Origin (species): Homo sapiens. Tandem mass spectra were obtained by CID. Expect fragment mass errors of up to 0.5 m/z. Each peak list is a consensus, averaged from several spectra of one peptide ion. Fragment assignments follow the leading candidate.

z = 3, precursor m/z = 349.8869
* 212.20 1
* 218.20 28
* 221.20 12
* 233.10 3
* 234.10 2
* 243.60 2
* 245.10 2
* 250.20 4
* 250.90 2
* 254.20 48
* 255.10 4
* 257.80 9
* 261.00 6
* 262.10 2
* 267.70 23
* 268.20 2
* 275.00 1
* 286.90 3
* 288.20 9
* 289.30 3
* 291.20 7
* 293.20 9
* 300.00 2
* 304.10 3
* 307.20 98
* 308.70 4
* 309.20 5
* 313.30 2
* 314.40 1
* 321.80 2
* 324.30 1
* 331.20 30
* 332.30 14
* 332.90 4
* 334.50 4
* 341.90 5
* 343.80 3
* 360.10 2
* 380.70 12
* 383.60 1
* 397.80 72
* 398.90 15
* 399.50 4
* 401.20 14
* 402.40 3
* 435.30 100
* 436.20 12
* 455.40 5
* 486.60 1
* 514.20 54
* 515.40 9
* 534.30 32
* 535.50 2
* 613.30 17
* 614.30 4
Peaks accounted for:
218.20 → y3++
254.20 → b2+
257.80 → b4++
267.70 → y4++
288.20 → y2+
307.20 → b5++
380.70 → b6++
397.80 → y6++
401.20 → b3+
402.40 → b3+ M+1
435.30 → y3+
436.20 → y3+ M+1
514.20 → b4+
534.30 → y4+
613.30 → b5+
614.30 → b5+ M+1
Shortlist:
1) RPFLVFIR | 99%
PTMs: none | Molecular formula: C52H82N14O9 | Calculated monoisotopic mass: 1046.6389 Da | Explained intensity: 74% | Protein: Antithrombin-III (SERPINC1, P01008) | Taxon: Homo sapiens